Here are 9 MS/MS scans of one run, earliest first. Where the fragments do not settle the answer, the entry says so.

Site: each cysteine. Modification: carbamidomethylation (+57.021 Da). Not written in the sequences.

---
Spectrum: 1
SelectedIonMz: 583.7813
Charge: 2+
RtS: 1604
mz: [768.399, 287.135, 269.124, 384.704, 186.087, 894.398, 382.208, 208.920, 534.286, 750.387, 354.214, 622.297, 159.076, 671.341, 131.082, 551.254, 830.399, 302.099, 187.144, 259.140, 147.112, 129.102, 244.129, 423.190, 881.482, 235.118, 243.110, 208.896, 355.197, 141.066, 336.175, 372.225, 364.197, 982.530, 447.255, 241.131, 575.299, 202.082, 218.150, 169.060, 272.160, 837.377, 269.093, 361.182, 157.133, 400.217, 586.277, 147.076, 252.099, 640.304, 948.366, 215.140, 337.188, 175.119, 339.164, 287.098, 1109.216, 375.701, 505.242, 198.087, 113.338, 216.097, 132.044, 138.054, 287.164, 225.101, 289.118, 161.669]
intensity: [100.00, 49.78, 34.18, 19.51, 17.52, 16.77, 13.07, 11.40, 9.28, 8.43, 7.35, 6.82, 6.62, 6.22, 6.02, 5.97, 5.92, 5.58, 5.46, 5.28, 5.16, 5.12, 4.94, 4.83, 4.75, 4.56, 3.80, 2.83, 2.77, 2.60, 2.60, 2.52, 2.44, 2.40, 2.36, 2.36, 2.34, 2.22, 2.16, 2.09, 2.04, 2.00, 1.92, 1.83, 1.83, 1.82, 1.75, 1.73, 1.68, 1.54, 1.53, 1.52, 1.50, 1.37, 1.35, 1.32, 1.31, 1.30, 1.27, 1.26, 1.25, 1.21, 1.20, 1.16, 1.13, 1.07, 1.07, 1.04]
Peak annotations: [(129.10, "y1-H2O"), (131.08, "a2"), (141.07, "b2-H2O"), (147.11, "y1"), (159.08, "b2"), (272.16, "b3"), (423.19, "y3"), (830.40, "y8-CH4SO"), (837.38, "y7"), (894.40, "y8")]
Assignment: SAIGSNNVM[+15.9949]EK at M+1 (70%)

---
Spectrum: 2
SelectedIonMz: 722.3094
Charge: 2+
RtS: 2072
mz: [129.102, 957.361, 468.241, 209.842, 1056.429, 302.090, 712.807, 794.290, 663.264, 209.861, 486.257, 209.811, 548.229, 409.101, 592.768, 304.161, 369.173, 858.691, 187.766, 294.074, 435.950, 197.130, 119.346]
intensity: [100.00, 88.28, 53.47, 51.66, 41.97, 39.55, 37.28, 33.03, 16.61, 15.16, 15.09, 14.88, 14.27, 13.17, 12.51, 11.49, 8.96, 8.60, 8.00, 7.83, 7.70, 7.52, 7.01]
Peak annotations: [(304.16, "y2"), (369.17, "b3-H2O"), (468.24, "b4-H2O"), (486.26, "b4"), (548.23, "y4"), (592.77, "y9++"), (663.26, "y5"), (712.81, "precursor-H2O++"), (794.29, "y6"), (957.36, "y7"), (1056.43, "y8")]
Assignment: EEKVYMDDEER at M+1 (99%)

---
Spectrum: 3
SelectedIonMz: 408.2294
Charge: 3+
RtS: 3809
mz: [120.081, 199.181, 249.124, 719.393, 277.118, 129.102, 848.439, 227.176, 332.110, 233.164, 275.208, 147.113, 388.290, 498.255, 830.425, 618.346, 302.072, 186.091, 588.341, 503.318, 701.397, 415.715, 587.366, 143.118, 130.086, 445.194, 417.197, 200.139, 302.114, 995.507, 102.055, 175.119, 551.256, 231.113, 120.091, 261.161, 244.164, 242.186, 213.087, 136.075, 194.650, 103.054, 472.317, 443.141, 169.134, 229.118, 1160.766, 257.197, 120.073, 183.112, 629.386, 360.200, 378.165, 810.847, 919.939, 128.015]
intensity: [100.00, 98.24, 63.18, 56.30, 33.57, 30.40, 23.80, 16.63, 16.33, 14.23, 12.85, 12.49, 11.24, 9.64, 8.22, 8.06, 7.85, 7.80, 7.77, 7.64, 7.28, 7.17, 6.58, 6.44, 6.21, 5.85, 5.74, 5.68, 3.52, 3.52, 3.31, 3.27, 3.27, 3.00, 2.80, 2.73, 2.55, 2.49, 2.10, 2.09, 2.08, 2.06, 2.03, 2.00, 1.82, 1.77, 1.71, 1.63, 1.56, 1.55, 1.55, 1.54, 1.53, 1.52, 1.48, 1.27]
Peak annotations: [(102.06, "E immonium"), (120.08, "F immonium"), (129.10, "y1-H2O"), (130.09, "y1-NH3"), (147.11, "y1"), (194.65, "y3++"), (199.18, "a2"), (227.18, "b2"), (229.12, "DL internal"), (233.16, "IF-CO internal"), (242.19, "LK internal"), (249.12, "FE-CO internal"), (257.20, "y2-H2O"), (261.16, "IF internal"), (275.21, "y2"), (277.12, "FE internal"), (332.11, "TDD internal"), (360.20, "y6++"), (378.17, "FET internal"), (388.29, "y3"), (415.72, "y7-H2O++"), (445.19, "TDDL internal"), (498.26, "y8++"), (503.32, "y4"), (618.35, "y5"), (719.39, "y6"), (830.43, "y7-H2O"), (848.44, "y7"), (995.51, "y8")]
Assignment: LIFETDDLKK at M+1 (99%)

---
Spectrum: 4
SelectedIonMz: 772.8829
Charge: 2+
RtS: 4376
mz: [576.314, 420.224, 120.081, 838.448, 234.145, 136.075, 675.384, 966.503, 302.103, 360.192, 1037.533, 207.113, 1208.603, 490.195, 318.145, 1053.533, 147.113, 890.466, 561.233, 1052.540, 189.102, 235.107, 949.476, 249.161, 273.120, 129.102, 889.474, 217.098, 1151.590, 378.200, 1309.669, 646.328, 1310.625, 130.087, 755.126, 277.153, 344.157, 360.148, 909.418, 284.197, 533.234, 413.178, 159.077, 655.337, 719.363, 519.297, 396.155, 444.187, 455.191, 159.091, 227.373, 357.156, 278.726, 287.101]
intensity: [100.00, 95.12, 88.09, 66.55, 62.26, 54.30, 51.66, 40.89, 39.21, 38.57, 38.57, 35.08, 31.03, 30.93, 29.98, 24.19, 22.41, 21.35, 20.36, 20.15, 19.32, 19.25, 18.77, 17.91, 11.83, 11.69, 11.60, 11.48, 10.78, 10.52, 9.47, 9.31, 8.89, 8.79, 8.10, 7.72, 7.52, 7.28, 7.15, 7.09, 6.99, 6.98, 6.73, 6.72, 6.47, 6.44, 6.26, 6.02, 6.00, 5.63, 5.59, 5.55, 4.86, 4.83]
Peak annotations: [(120.08, "F immonium"), (129.10, "y1-H2O"), (130.09, "y1-NH3"), (136.08, "Y immonium"), (147.11, "y1"), (159.08, "TG internal"), (159.09, "W immonium"), (207.11, "a2"), (217.10, "b2-H2O"), (234.15, "y2"), (235.11, "b2"), (273.12, "TGN internal"), (318.15, "b3-H2O"), (344.16, "TGNA internal"), (420.22, "y3"), (490.20, "b5-NH3"), (519.30, "y4"), (561.23, "b6-NH3"), (576.31, "y5"), (646.33, "y12-H2O++"), (655.34, "y12++"), (675.38, "y6"), (838.45, "y7"), (949.48, "y8-NH3"), (966.50, "y8"), (1037.53, "y9"), (1151.59, "y10"), (1208.60, "y11"), (1309.67, "y12"), (1310.63, "b12")]
Assignment: FSTGNAQYVGVWSK at M+1 (99%)

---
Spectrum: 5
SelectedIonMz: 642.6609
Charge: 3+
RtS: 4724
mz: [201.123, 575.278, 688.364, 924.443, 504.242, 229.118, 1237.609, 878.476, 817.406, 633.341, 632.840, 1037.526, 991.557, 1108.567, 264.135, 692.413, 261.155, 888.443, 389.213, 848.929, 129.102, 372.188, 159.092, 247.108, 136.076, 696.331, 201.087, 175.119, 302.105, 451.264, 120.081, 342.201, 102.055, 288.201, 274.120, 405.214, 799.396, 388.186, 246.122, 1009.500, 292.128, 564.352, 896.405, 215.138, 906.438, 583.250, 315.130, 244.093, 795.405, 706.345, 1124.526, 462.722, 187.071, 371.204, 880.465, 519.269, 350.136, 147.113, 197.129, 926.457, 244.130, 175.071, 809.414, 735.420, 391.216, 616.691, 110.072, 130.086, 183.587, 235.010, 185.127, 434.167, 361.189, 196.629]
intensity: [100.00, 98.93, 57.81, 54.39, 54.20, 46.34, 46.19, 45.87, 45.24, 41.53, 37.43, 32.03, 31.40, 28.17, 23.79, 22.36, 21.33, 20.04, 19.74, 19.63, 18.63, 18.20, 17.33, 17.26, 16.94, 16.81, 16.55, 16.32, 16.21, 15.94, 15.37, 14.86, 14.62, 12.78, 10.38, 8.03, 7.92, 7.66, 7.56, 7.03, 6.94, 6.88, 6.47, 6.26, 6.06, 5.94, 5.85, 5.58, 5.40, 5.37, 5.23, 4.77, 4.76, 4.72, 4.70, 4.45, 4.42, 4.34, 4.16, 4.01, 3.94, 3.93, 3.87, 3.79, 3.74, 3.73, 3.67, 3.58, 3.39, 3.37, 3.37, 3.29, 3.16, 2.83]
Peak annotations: [(102.06, "E immonium"), (110.07, "H immonium"), (129.10, "y1-H2O"), (130.09, "y1-NH3"), (147.11, "y1"), (185.13, "IA internal"), (187.07, "AD internal"), (201.09, "AE internal"), (201.12, "a2"), (229.12, "b2"), (244.09, "DQ internal"), (244.13, "y2-NH3"), (261.16, "y2"), (315.13, "ADQ internal"), (342.20, "b3"), (371.20, "y3-H2O"), (372.19, "y3-NH3"), (389.21, "y3"), (462.72, "b9++"), (504.24, "y4"), (519.27, "b10++"), (575.28, "y5"), (633.34, "b6-H2O"), (688.36, "y6"), (706.35, "y13++"), (795.41, "b8"), (799.40, "y7-H2O"), (817.41, "y7"), (848.93, "y16++"), (888.44, "y8"), (906.44, "b9-H2O"), (924.44, "b9"), (1037.53, "b10"), (1108.57, "b11"), (1237.61, "b12")]
Assignment: DLIATHGSELAELADQNK at M+1 (99%)

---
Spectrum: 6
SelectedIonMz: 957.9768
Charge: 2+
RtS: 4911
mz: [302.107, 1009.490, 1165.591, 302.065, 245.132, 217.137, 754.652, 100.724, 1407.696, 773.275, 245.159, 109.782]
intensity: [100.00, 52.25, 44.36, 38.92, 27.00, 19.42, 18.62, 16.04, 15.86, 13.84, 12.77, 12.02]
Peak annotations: [(217.14, "a2"), (245.13, "b2"), (1009.49, "y9"), (1165.59, "y11")]
Assignment: MIINNYGVVTNASNFEK at M+1 (60%)

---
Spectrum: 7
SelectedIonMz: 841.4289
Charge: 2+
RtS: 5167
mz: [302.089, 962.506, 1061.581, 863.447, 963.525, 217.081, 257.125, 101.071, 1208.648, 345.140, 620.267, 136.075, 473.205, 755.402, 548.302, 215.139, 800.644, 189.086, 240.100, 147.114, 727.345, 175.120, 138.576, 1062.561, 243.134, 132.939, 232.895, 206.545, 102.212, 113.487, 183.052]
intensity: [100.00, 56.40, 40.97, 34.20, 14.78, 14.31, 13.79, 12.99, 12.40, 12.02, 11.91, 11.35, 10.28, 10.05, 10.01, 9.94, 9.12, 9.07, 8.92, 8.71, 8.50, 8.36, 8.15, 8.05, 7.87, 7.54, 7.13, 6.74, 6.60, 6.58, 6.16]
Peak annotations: [(101.07, "Q immonium"), (147.11, "y1"), (189.09, "a2"), (217.08, "b2"), (257.13, "QQ internal"), (345.14, "b3"), (473.21, "b4"), (548.30, "y5"), (620.27, "b5"), (863.45, "y8"), (962.51, "y9"), (1061.58, "y10"), (1208.65, "y11")]
Assignment: SEQQFVVSDISNSLK at M+1 (99%)

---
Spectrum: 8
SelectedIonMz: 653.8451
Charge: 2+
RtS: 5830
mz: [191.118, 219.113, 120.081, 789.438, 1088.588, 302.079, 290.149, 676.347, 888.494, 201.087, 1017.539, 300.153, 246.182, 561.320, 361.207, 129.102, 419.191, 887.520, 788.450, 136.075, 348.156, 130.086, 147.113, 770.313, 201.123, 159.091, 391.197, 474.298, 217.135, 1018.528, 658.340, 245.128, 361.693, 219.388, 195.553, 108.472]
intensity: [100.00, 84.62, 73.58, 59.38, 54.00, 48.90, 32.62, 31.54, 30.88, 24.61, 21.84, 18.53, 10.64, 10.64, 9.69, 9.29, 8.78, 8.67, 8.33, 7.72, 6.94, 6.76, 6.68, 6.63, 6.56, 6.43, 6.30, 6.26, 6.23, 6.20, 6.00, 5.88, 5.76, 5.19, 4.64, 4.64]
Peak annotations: [(120.08, "F immonium"), (129.10, "y1-H2O"), (130.09, "y1-NH3"), (147.11, "y1"), (191.12, "a2"), (201.09, "AE internal"), (201.12, "SL internal"), (219.11, "b2"), (246.18, "y2"), (290.15, "b3"), (300.15, "AEV internal"), (348.16, "FAE internal"), (361.21, "y3"), (391.20, "a4"), (419.19, "b4"), (474.30, "y4"), (561.32, "y5"), (658.34, "y6-H2O"), (676.35, "y6"), (789.44, "y7"), (888.49, "y8"), (1017.54, "y9"), (1088.59, "y10")]
Assignment: AFAEVLN[+0.9840]SLDVK (99%)

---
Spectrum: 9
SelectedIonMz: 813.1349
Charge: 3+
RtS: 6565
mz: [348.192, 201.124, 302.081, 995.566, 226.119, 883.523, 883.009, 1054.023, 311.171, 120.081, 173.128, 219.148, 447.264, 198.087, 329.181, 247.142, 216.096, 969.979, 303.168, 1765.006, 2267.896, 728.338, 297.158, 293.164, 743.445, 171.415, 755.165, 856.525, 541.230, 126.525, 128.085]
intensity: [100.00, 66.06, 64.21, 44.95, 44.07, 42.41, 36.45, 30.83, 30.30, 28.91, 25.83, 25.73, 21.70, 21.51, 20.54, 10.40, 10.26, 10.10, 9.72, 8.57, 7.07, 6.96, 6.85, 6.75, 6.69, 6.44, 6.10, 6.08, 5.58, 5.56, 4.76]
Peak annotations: [(120.08, "F immonium"), (173.13, "a2"), (201.12, "b2"), (219.15, "VF-CO internal"), (226.12, "PQ internal"), (247.14, "VF internal"), (311.17, "PNV internal"), (348.19, "b3"), (447.26, "b4"), (743.45, "y6"), (856.53, "y7"), (883.01, "y16++"), (995.57, "y18++"), (1765.01, "y16")]
Assignment: TVFVPQPNVDSAIIVLTPLKER at M+1 (90%)

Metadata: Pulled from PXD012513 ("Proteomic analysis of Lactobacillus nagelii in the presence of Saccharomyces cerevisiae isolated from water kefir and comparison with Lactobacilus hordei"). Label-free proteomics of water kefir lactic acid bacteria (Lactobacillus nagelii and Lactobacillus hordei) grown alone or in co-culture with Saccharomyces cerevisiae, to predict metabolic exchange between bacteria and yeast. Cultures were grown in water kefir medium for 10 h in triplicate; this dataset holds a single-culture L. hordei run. Cultures TCA-precipitated, acetone washed, urea lysis with glass-bead disruption, DTT reduction, chloroacetamide alkylation, trypsin digestion, C18 desalting; nanoLC C18 120 min gradient on Q Exactive HF, data-dependent HCD, label-free. Recorded for this sample: organism: Liquorilactobacillus hordei; strain: TMW 1.1822; material: whole culture cells; treatment: none (single culture); time: 10 hour; medium: water kefir medium. Cleavage enzyme: trypsin. Mass spectrometer Q Exactive HF, fragmentation HCD.